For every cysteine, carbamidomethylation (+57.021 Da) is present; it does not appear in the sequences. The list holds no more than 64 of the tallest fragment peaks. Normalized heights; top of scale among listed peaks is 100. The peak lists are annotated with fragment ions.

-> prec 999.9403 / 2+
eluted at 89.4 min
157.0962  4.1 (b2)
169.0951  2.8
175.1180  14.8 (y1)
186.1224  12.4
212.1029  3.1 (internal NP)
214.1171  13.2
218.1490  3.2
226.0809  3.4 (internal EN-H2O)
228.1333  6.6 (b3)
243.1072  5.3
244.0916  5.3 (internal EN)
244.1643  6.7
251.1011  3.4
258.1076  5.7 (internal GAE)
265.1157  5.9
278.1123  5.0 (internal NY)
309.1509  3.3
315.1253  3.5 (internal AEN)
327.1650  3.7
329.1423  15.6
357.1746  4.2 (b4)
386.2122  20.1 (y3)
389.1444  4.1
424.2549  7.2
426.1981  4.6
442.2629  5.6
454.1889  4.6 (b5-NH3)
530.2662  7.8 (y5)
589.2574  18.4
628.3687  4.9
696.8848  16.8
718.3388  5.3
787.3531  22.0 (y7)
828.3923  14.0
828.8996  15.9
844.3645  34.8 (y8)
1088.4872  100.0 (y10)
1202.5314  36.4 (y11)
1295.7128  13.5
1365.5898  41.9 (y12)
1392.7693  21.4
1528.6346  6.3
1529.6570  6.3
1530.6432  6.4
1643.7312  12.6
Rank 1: VGAENYYNPFGPCGSPNR, high
Formula: C87H123N25O28S; Monoisotopic mass: 1997.8690 Da; Mass error: -1.5 ppm; Backbone bonds with an ion: 11 of 17; Measured neutral mass: 1997.866 Da; Residues whose order the peaks leave open: V1-G2, N5-Y6, P9-F10, P12-C13, G14-S15, P16-N17

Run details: Proteolysis was carried out with trypsin. Acquired on Q Exactive.